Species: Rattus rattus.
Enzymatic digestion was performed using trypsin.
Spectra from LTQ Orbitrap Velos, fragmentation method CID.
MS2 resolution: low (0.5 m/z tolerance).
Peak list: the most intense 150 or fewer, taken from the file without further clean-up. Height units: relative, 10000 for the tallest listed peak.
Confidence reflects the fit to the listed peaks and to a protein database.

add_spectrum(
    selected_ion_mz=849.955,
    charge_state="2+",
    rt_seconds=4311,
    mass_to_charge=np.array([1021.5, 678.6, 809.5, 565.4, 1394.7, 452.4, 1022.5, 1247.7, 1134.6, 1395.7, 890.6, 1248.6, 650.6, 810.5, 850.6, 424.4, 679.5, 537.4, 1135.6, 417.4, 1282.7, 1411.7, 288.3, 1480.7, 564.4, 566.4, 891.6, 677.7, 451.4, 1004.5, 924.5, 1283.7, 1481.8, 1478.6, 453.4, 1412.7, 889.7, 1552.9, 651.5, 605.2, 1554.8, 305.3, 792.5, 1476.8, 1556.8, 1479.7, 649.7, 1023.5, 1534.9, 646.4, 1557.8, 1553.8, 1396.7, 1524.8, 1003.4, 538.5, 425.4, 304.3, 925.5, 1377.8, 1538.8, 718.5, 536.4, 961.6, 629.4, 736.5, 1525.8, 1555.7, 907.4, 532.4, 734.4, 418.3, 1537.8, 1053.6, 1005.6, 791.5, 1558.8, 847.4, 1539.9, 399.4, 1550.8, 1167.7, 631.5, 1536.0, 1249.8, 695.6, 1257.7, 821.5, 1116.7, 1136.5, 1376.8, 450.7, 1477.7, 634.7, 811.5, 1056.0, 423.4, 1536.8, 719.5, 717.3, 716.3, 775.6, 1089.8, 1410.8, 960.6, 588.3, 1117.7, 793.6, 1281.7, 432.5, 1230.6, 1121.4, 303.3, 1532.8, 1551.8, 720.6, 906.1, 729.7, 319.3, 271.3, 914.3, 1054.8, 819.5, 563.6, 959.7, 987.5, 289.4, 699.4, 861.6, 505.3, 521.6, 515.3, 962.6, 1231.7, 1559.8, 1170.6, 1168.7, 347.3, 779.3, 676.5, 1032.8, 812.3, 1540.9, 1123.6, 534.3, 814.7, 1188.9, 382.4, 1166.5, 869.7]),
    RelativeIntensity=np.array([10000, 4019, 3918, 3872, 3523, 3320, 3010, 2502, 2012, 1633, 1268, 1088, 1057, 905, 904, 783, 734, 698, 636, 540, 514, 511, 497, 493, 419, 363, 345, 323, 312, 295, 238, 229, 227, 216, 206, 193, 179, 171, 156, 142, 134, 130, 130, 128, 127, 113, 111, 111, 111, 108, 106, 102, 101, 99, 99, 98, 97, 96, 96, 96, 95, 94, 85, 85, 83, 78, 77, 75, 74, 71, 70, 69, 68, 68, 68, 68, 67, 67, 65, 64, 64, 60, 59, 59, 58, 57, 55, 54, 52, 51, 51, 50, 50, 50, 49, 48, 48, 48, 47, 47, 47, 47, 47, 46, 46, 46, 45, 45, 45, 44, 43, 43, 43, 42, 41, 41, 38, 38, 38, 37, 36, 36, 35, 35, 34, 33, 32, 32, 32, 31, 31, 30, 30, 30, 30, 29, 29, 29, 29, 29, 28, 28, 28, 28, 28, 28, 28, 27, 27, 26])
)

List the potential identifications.
#1 [iTRAQ8plex]-FLIPDYNDEIR (99%)

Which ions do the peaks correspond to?
288.3 (y2), 417.4 (y3), 418.3 (y3 M+1), 424.4 (a1), 452.4 (b1), 453.4 (b1 M+1), 537.4 (a2), 565.4 (b2), 566.4 (b2 M+1), 650.6 (a3), 678.6 (b3), 679.5 (b3 M+1), 809.5 (y6), 810.5 (y6 M+1), 890.6 (b5), 891.6 (b5 M+1), 924.5 (y7), 925.5 (y7 M+1), 1004.5 (y8-NH3), 1005.6 (y8-NH3 M+1), 1021.5 (y8), 1022.5 (y8 M+1), 1134.6 (y9), 1135.6 (y9 M+1), 1247.7 (y10), 1248.6 (y10 M+1), 1282.7 (b8), 1283.7 (b8 M+1), 1394.7 (b9-NH3), 1395.7 (b9-NH3 M+1), 1411.7 (b9), 1412.7 (b9 M+1)